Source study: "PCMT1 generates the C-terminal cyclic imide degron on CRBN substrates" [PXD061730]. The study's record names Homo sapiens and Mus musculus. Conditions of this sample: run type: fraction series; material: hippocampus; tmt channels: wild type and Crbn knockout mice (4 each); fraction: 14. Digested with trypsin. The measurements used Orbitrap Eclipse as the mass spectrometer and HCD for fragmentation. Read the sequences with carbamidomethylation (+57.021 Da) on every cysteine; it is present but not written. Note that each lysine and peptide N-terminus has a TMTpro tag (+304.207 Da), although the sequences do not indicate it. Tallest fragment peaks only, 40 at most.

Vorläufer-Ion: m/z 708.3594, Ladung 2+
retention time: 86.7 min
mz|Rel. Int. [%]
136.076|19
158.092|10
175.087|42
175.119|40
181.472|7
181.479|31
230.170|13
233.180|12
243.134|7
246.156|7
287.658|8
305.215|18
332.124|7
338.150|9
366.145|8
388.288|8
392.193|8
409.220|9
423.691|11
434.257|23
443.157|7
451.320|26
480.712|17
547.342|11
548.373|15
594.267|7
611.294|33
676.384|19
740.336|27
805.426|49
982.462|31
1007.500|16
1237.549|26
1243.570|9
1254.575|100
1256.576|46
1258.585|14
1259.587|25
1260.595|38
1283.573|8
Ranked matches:
1. ELEEW[Oxidation]YAR (prob. 90%)
Monoisotopic mass: 1414.7053 Da; Mass error: -0.8 ppm; Matched intensity: 40%; Backbone bonds with an ion: 7 of 7; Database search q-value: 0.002; Precursor neutral mass: 1414.704 Da; Residues the ladder does not order: none
Ion assignments: 136.076: Imm-Y; 158.092: y_1-NH3; 175.119: y_1; 246.156: y_2; 305.215: tag ion; 392.193: y_3-NH3; 409.220: y_3; 434.257: b_1; 547.342: b_2; 594.267: y_4-NH3; 611.294: y_4; 676.384: b_3; 740.336: y_5; 805.426: b_4; 982.462: y_7; 1007.500: b_5